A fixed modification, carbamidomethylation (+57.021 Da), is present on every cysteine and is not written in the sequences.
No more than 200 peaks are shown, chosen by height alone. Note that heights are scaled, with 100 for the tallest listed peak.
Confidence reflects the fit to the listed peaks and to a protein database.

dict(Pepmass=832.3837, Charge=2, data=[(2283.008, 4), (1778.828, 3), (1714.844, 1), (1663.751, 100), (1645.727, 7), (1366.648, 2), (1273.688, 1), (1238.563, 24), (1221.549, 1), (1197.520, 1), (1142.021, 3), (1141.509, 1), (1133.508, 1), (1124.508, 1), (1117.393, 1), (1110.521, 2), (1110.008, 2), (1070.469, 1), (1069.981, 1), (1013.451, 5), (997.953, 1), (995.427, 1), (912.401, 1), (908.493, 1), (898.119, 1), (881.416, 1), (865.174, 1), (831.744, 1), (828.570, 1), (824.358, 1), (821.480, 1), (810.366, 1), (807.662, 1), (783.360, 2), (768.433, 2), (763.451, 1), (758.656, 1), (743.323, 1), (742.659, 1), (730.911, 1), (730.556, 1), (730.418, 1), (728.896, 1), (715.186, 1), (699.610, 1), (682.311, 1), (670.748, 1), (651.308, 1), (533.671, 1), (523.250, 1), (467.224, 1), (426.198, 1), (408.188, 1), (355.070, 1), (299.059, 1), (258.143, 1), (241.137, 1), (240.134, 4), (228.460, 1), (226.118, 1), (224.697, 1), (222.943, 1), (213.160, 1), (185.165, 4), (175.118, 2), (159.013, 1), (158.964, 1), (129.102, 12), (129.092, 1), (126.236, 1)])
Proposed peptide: (pyro)-QGEKPQTETSQYER [very strong]
Mods: cyclisation to pyroglutamate on the N-terminus
Chemical formula: C69H106N20O28
Precursor error: +2.6 ppm
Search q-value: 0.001
Residues the ladder does not order: Q1-E3, S10-Q11, Y12-E13
Labelled peaks: 175.118 y1, 467.224 y3, 682.311 y5, 783.360 y6, 912.401 y7, 1013.451 y8, 1141.509 y9, 1238.563 y10, 1366.648 y11, 426.198 b4, 523.250 b5, 651.308 b6, 1197.520 b11, 995.427 y8-H2O, 408.188 b4-H2O, 1663.751 prec

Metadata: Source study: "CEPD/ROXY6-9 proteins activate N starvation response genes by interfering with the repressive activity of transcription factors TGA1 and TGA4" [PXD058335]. In terms of species, the sample is from Arabidopsis thaliana. Sample conditions: strain: Col-0; material: root; treatment: biotin 150 µM, 1 h; extract: streptavidin pull-down of biotinylated proteins. The proteins were cleaved with trypsin. What were the spectra measured on? Q Exactive HF. Fragments with a clear isotope pattern were recalculated as singly charged ions.